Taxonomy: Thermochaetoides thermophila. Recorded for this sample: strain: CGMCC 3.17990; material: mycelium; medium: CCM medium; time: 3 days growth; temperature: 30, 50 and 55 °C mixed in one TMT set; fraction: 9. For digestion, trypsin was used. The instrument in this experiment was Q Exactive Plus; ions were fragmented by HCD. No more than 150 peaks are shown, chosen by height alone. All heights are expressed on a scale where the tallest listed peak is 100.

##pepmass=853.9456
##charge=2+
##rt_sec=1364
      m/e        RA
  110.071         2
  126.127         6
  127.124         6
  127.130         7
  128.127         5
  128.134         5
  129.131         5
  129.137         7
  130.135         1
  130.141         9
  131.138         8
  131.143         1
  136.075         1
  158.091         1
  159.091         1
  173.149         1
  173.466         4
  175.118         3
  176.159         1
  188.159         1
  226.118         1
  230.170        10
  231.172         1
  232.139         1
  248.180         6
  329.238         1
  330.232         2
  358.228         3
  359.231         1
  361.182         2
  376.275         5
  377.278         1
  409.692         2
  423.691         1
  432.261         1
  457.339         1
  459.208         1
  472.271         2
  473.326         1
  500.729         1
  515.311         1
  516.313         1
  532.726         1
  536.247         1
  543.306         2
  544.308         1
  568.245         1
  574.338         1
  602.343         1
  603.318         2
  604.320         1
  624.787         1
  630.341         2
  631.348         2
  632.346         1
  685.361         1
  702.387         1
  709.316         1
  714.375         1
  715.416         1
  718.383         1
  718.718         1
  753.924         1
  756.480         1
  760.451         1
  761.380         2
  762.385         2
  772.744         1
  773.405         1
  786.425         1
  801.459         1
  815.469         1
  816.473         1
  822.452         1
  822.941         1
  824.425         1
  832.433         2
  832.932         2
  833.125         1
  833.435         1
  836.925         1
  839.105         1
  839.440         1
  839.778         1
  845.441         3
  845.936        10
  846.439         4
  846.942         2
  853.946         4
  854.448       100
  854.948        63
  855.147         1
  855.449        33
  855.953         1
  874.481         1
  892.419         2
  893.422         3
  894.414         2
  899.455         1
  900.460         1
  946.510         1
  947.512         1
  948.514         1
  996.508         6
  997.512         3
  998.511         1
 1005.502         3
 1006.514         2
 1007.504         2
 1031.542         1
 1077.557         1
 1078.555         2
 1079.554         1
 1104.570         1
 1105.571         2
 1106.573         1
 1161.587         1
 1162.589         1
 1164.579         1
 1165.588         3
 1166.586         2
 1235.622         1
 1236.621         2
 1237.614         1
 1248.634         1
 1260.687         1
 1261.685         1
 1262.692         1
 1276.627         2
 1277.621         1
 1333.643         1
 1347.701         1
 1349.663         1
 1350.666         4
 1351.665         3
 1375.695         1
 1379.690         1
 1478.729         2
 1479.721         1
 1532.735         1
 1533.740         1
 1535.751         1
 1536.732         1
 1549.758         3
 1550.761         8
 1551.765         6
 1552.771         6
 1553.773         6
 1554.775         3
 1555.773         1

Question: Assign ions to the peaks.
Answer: y1 175.118, y2 232.139, y4 432.261, y6 603.318, y7 702.387, y8 815.469, y9 946.510, y10 1077.557, y11 1164.579, y12 1235.622, y13 1349.663, b1 358.228, b2 472.271, b3 543.306, b4 630.341, b5 761.380, b6 892.419, b7 1005.502, b8 1104.570, b9 1161.587, y1-17 158.091, y7-17 685.361, a1 330.232, a3 515.311, a4 602.343, p-17(2+) 845.441, p(2+) 853.946, tag ion 230.170, reporter ion 126.127, reporter ion 127.124, reporter ion 127.130, reporter ion 128.127, reporter ion 128.134, reporter ion 129.131, reporter ion 129.137, reporter ion 130.135, reporter ion 130.141, reporter ion 131.138, reporter ion 131.143, tag ion isotope 231.172, b1 isotope 359.231, a3 isotope 516.313, b3 isotope 544.308, y6 isotope 604.320, b4 isotope 631.348, b4 2nd isotope 632.346, b5 isotope 762.385, y8 isotope 816.473, b7 isotope 1006.514, y10 isotope 1078.555, y10 2nd isotope 1079.554, b9 isotope 1162.589

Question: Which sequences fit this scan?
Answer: [+229.1629]-QNASMMLVGNVTGR (secure, 99%)

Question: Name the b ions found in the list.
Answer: b1, b2, b3, b4, b5, b6, b7, b8 and b9.

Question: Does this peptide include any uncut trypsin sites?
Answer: There are none.